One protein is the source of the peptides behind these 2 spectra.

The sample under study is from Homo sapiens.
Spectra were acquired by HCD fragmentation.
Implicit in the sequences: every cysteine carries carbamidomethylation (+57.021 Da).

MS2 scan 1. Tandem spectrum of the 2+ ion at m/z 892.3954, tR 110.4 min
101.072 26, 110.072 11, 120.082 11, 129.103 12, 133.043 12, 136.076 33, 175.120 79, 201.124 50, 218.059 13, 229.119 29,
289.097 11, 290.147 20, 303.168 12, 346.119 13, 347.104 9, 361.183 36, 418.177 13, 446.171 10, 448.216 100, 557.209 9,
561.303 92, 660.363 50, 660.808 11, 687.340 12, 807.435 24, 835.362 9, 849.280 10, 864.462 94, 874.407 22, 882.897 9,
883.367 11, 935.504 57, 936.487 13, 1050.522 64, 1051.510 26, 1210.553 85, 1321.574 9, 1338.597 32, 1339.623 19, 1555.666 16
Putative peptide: VEGCQCDAGFVLSADR
Reliability: 0.99
Competing matches: none
Ions assigned: 175.120 (y1+) | 290.147 (y2+) | 361.183 (y3+) | 448.216 (y4+) | 561.303 (y5+) | 660.363 (y6+) | 807.435 (y7+) | 864.462 (y8+) | 935.504 (y9+) | 1050.522 (y10+) | 1210.553 (y11+) | 1338.597 (y12+) | 1555.666 (y14+) | 229.119 (b2+) | 446.171 (b4+) | 849.280 (b7+) | 1321.574 (y12-NH3+) | 660.808 (y12-H2O++) | 557.209 (b5-NH3+) | 201.124 (a2+) | 418.177 (a4+) | 218.059 (int(GC)) | 289.097 (int(CQ)) | 346.119 (int(GCQ)) | 347.104 (int(EGC)) | 101.072 (Imm-Q) | 120.082 (Imm-F) | 133.043 (Imm-C(cam))

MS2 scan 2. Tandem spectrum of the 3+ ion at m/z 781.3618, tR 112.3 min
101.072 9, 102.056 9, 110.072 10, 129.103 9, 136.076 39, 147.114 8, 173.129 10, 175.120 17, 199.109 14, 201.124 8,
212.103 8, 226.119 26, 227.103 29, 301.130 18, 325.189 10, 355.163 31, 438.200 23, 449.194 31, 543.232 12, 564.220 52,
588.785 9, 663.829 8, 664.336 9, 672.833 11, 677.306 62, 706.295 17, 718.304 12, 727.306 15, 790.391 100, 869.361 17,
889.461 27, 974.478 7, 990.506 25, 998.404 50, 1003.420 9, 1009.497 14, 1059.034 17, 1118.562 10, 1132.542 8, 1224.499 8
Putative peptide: YHNGAYYEPEQTVLIDNCR
Reliability: 0.99
Competing matches: none
Ions assigned: 175.120 (y1+) | 449.194 (y3+) | 564.220 (y4+) | 677.306 (y5+) | 790.391 (y6+) | 889.461 (y7+) | 990.506 (y8+) | 1118.562 (y9+) | 672.833 (y11++) | 301.130 (b2+) | 543.232 (b5+) | 706.295 (b6+) | 869.361 (b7+) | 998.404 (b8+) | 1224.499 (b10+) | 727.306 (b12++) | 663.829 (y11-H2O++) | 718.304 (b12-H2O++) | 173.129 (int(TV-CO)) | 199.109 (int(EP-CO)) | 201.124 (int(TV)) | 227.103 (int(EP)) | 355.163 (int(PEQ)) | 101.072 (Imm-Q) | 102.056 (Imm-E) | 110.072 (Imm-H) | 136.076 (Imm-Y) | 664.336 (y11-H2O++ M+1)

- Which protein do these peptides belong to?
  IgGFc-binding protein (FCGBP, Q9Y6R7).